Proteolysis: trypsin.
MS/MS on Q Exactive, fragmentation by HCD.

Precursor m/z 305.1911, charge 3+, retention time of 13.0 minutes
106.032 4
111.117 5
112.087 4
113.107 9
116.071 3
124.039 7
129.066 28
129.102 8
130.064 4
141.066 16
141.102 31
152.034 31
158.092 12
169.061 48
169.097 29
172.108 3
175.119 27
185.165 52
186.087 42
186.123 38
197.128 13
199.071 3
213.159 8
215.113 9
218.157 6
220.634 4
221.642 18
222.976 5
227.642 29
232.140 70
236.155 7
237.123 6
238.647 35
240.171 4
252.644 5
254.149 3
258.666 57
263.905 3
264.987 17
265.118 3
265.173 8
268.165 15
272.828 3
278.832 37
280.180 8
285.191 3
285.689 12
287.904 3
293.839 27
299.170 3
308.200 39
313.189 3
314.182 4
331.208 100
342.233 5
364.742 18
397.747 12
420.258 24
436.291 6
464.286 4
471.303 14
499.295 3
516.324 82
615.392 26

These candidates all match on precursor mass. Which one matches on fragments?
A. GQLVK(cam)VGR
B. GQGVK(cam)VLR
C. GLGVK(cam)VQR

GQLVK(cam)VGR, choice A. b and y ions that find a matching peak: 10 for A, 3 for B and 1 for C.

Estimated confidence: fairly high, 90%
Matched peaks: 331.208 = y3 | 516.324 = y4 | 232.140 = y2 | 258.666 = y4^2 | 185.165 = LV-CO internal | 169.061 = b2-NH3 | 186.087 = b2 | 308.200 = y5^2 | 175.119 = y1 | 615.392 = y5 | 420.258 = y7-NH3^2 | 364.742 = y6^2 | 158.092 = a2 | 215.113 = y2-NH3 | 213.159 = LV internal | 112.087 = imm(R-NH3) | 314.182 = y3-NH3 | 285.191 = VK(cam) internal | 499.295 = y4-NH3 | 299.170 = b3